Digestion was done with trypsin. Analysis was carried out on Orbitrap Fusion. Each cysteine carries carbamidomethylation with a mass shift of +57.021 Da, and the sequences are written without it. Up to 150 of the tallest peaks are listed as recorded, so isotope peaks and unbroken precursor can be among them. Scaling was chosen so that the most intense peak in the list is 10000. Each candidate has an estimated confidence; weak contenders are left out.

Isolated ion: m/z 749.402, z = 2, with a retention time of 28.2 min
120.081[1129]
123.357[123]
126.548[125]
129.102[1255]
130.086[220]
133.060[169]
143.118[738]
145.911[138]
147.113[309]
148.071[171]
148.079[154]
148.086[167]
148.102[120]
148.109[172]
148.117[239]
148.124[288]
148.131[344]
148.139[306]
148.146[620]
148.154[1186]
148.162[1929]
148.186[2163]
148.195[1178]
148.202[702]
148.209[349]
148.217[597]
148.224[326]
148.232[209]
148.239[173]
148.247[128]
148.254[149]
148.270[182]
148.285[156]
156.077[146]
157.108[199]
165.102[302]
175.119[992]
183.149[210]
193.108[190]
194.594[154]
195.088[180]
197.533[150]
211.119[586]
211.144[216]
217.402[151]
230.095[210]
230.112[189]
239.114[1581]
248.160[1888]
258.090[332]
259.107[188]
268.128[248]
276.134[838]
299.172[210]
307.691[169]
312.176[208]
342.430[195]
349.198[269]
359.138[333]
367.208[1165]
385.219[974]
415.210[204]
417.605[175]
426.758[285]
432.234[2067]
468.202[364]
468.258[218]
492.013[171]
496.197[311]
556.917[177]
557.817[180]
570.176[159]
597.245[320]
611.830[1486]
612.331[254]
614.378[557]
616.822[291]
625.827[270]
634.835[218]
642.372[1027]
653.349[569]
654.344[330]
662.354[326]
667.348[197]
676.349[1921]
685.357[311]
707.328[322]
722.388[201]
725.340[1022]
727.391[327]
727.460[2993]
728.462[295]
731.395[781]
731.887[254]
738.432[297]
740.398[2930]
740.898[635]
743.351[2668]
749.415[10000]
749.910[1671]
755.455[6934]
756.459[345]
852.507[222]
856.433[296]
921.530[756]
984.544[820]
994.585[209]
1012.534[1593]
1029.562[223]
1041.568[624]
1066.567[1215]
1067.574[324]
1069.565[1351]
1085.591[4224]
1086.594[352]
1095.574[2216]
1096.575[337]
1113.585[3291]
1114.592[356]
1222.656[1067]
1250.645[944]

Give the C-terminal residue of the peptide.
The residue is lysine (K).

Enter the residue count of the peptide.
Its length is 12 residues.

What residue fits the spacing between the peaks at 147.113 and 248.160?
The gap equals 101.047 and corresponds to threonine (T), which has a residue mass of 101.048.

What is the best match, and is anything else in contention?
FQRPLLPCTHTK - 99%

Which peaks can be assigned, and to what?
b6 = 755.455 | a9 = 1085.591 | b9 = 1113.585 | a6 = 727.460 | precursor-H2O²⁺ = 740.398 | y6 = 743.351 | b9-H2O = 1095.574 | b3 = 432.234 | b11²⁺ = 676.349 | y2 = 248.160 | b8 = 1012.534 | internal TH = 239.114 | y1-H2O = 129.102 | y9 = 1066.567 | y3-H2O = 367.208 | immonium F = 120.081 | a10 = 1222.656 | b5 = 642.372 | y6-H2O = 725.340 | y3 = 385.219 | b10 = 1250.645 | b2 = 276.134 | a8 = 984.544 | precursor-H2O²⁺ iso1 = 740.898 | internal TH-CO = 211.119 | a5 = 614.378 | b9 iso1 = 1114.592 | a9 iso1 = 1086.594 | b6 iso1 = 756.459 | b9-H2O iso1 = 1096.575 | internal PCT = 359.138 | internal PC = 258.090 | y9 iso1 = 1067.574 | internal PCTHT = 597.245 | internal PCTH = 496.197 | y1 = 147.113 | b6-NH3 = 738.432 | y7 = 856.433 | a6 iso1 = 728.462 | b10-H2O²⁺ = 616.822 | b7²⁺ = 426.758 | b10²⁺ = 625.827 | b7 = 852.507 | y1-NH3 = 130.086 | y4-H2O = 468.258 | internal PL = 211.144 | internal PL-CO = 183.149 | internal PC-CO = 230.095 | b3-NH3 = 415.210 | b11-H2O²⁺ = 667.348 | b2-NH3 = 259.107

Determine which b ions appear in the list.
b2, b3, b5, b6, b7, b8, b9, b10 and b11.